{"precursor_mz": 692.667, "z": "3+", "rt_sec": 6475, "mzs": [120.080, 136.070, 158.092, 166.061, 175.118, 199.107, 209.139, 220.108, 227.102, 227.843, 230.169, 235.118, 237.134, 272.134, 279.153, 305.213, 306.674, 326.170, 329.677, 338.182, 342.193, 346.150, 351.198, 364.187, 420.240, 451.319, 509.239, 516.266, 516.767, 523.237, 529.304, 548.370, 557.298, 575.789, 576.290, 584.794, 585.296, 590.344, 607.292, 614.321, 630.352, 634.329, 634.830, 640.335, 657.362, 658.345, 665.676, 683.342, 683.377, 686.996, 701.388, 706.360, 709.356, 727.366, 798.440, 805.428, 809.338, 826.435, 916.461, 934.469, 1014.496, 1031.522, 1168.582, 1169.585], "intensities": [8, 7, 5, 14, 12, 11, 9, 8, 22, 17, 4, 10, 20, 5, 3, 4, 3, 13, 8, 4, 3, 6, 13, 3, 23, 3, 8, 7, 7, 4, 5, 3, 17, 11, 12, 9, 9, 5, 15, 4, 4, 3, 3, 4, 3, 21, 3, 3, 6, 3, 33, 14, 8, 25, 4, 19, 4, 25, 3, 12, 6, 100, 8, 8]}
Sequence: [TMTpro]-DHTC[Trioxidation]VHPEVVGNFNR
Confidence: 90%
Modifications: a TMTpro tag on the N-terminus and trioxidation on C4
Chemical formula: C81[13C]7H135N25[15N]2O29S
Intensity explained: 68%
Bond coverage: 11 of 14
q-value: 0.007
Stretches of unproven order: G11-N14
Peak assignments: y(1) at 175.118; y(5) at 607.292; y(6) at 706.360; y(7) at 805.428; y(8) at 934.469; y(9) at 1031.522; y(9)²⁺ at 516.266; y(10) at 1168.582; y(10)²⁺ at 584.794; y(11)²⁺ at 634.329; b(1) at 420.240; b(2) at 557.298; b(2)²⁺ at 279.153; b(3) at 658.345; b(3)²⁺ at 329.677; b(4) at 809.338; b(6)²⁺ at 523.237; y(1)-NH3 at 158.092; y(2)-NH3 at 272.134; y(8)-H2O at 916.461; y(9)-NH3 at 1014.496; y(10)-H2O²⁺ at 575.789; b(3)-H2O at 640.335; a(2) at 529.304; a(3) at 630.352; prec-NH3³⁺ at 686.996; int(PE-CO) at 199.107; int(VH-CO) at 209.139; int(PE) at 227.102; int(HP) at 235.118; int(VH) at 237.134; int(PEV) at 326.170; imm F at 120.080; cleaved tag at 305.213; y(9)²⁺ 13C at 516.767; y(10)-H2O²⁺ 13C at 576.290; y(10)²⁺ 13C at 585.296; y(11)²⁺ 13C at 634.830; y(10) 13C at 1169.585

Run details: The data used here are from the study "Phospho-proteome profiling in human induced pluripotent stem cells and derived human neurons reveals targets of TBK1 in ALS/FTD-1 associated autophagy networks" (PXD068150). Sample from Homo sapiens. Conditions of this sample: method: TMTpro 18-plex, Orbitrap HCD MS2. Digestion enzyme: trypsin. Fragmentation type: HCD.